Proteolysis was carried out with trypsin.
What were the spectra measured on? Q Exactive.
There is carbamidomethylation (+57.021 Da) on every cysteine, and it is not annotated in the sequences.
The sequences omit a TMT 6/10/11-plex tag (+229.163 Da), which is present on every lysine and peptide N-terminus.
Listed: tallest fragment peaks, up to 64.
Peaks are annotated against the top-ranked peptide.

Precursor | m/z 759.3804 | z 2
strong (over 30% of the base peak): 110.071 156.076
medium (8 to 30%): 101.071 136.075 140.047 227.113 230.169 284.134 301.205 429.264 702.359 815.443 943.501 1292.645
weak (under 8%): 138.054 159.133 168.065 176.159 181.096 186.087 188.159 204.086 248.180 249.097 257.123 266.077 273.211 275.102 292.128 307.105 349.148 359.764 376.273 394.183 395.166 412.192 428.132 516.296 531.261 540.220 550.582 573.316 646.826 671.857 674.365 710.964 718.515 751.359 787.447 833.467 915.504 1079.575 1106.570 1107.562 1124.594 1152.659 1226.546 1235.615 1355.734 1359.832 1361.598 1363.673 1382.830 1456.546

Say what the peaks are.
156.08 y1, 227.11 y2, 284.13 y3, 412.19 y4, 301.21 b1, 429.26 b2, 516.30 b3, 573.32 b4, 702.36 b5, 815.44 b6, 943.50 b7, 1106.57 b8, 394.18 y4-H2O, 395.17 y4-NH3, 273.21 a1, 674.37 a5, 787.45 a6, 915.50 a7, 186.09 internal QG, 257.12 internal QGA, 292.13 internal QY, 349.15 internal YQG, 101.07 imm. Q, 110.07 imm. H, 136.08 imm. Y, 230.17 tag ion

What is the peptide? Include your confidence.
AQSGELQYQGAH
Match probability: 99%

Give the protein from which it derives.
Rho GTPase-activating protein 26 (NEMVEDRAFT_v1g201260, A7RS04), residues 257 to 268.